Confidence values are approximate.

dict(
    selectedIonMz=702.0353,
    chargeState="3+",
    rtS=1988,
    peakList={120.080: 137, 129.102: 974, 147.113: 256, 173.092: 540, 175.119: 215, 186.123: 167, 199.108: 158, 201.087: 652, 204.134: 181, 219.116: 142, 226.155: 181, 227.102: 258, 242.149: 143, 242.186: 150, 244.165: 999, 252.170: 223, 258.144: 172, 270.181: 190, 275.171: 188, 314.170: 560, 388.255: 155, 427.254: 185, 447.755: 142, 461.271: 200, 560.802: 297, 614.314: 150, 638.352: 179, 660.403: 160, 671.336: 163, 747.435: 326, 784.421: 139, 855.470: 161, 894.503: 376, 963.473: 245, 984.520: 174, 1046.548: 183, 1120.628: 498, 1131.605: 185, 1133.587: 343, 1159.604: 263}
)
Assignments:
120.080	Imm-F
129.102	y1-H2O
147.113	y1
173.092	a2
186.123	y2-H2O
201.087	b2
204.134	y2
314.170	b3
447.755	y8(2+)
461.271	y4
560.802	y10(2+)
614.314	b6
660.403	y6
747.435	y7
894.503	y8
Best candidate: AELGKDLQEPEFSAKKEGK
Match confidence: confident, 99%
Modified residues: none; Molecular formula: C92H150N24O32; Stretches of unproven order: A1-E2, G4-D6, L7-E9, P10-E11, A14-K15, K16-E17

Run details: The analysed material came from Homo sapiens. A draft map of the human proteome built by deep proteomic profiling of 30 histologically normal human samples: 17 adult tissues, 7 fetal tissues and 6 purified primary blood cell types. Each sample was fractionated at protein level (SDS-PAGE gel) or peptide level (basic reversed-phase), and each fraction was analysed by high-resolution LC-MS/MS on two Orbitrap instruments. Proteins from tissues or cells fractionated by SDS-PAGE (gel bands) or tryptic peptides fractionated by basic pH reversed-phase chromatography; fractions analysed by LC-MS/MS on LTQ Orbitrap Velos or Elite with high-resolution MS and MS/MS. The protease here was trypsin. Fragmentation type: HCD.